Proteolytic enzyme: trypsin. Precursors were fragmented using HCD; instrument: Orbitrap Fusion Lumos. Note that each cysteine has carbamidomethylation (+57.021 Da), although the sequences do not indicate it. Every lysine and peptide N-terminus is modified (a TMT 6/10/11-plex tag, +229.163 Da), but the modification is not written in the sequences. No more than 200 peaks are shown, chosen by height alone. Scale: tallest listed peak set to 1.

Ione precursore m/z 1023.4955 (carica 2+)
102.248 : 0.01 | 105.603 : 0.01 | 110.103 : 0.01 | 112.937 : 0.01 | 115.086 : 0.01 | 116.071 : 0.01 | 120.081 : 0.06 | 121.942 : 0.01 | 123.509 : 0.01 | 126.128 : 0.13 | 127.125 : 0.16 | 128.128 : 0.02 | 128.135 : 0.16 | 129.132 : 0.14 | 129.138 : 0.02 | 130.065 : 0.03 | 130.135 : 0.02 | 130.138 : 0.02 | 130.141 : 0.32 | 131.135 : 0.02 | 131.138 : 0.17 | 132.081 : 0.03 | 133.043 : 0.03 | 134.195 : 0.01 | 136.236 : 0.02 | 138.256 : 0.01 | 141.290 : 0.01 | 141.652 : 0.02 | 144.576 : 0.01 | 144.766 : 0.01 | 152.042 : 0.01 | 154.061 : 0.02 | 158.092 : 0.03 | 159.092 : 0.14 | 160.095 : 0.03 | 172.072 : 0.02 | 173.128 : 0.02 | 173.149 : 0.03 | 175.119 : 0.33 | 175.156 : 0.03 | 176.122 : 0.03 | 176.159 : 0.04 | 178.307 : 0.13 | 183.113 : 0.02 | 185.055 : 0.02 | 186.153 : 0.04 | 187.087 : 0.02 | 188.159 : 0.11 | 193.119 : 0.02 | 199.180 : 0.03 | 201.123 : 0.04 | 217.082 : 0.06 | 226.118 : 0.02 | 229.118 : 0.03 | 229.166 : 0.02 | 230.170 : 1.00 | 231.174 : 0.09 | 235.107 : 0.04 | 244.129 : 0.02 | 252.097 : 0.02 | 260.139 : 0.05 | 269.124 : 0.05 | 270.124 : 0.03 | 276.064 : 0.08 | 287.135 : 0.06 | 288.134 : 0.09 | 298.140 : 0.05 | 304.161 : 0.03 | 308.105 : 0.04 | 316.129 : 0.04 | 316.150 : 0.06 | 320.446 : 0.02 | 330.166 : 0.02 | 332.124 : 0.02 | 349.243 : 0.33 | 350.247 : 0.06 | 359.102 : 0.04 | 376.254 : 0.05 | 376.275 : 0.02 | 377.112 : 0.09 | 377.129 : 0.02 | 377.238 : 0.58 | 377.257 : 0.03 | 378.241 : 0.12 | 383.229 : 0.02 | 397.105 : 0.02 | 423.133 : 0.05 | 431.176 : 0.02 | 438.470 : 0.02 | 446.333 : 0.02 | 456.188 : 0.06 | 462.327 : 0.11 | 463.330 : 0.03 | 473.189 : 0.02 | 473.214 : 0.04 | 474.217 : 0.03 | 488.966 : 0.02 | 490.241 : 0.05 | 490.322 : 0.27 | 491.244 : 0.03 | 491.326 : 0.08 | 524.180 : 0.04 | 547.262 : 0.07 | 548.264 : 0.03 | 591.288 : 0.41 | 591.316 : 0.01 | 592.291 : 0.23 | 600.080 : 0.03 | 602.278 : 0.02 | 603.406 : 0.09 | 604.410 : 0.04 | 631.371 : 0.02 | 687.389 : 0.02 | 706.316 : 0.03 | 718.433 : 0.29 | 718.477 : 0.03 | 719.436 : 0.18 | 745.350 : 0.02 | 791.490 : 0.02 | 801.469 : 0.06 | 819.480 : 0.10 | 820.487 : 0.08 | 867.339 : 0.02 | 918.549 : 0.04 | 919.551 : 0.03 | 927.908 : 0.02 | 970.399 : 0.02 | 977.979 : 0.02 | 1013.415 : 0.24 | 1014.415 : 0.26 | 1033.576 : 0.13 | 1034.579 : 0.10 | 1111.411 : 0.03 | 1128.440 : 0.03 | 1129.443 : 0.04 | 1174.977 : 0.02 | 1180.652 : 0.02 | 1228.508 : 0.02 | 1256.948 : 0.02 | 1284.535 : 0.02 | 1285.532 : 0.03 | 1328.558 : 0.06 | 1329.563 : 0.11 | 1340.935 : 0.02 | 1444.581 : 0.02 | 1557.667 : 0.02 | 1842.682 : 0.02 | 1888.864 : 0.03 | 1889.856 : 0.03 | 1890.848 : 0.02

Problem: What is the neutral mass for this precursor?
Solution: That works out to 2044.976 Da: (m/z − 1.00728) × 2.

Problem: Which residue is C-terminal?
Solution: That is arginine (R).

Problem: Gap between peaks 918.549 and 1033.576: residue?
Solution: Difference 115.027, in line with aspartate (D) (residue mass 115.027).

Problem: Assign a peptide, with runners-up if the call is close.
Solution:
1. FLLDTVDFCDTWER (confidence 0.99)

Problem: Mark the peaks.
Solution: {"120.081": "Imm-F", "126.128": "reporter", "127.125": "reporter", "128.128": "reporter", "128.135": "reporter", "129.132": "reporter", "129.138": "reporter", "130.135": "reporter", "130.138": "reporter", "130.141": "reporter", "131.135": "reporter", "131.138": "reporter", "133.043": "Imm-C(cam)", "158.092": "y1-NH3", "159.092": "Imm-W", "160.095": "Imm-W 13C", "173.128": "internal-TV-CO", "175.119": "y1", "176.122": "y1 13C", "183.113": "internal-TV-H2O", "201.123": "internal-TV", "217.082": "internal-DT", "229.118": "internal-LD", "230.170": "intact tag", "231.174": "intact tag 13C", "260.139": "internal-TW-CO", "270.124": "internal-TW-H2O", "276.064": "internal-CD", "287.135": "y2-NH3", "288.134": "internal-TW", "298.140": "internal-DTV-H2O", "304.161": "y2", "308.105": "internal-FC", "316.129": "internal-WE", "316.150": "internal-DTV", "330.166": "internal-LDT", "349.243": "a1", "350.247": "a1 13C", "359.102": "internal-CDT-H2O", "377.112": "internal-CDT", "377.238": "b1", "378.241": "b1 13C", "423.133": "internal-DFC", "431.176": "internal-DTVD", "462.327": "a2", "463.330": "a2 13C", "473.214": "y3-NH3", "490.241": "y3", "490.322": "b2", "491.244": "y3 13C", "491.326": "b2 13C", "524.180": "internal-FCDT", "591.288": "y4", "592.291": "y4 13C", "603.406": "b3", "604.410": "b3 13C", "706.316": "y5", "718.433": "b4", "719.436": "b4 13C", "791.490": "a5", "801.469": "b5-H2O", "819.480": "b5", "820.487": "b5 13C", "918.549": "b6", "919.551": "b6 13C", "1013.415": "y7", "1014.415": "y7 13C", "1033.576": "b7", "1034.579": "b7 13C", "1111.411": "y8-NH3", "1128.440": "y8", "1129.443": "y8 13C", "1180.652": "b8", "1328.558": "y10"}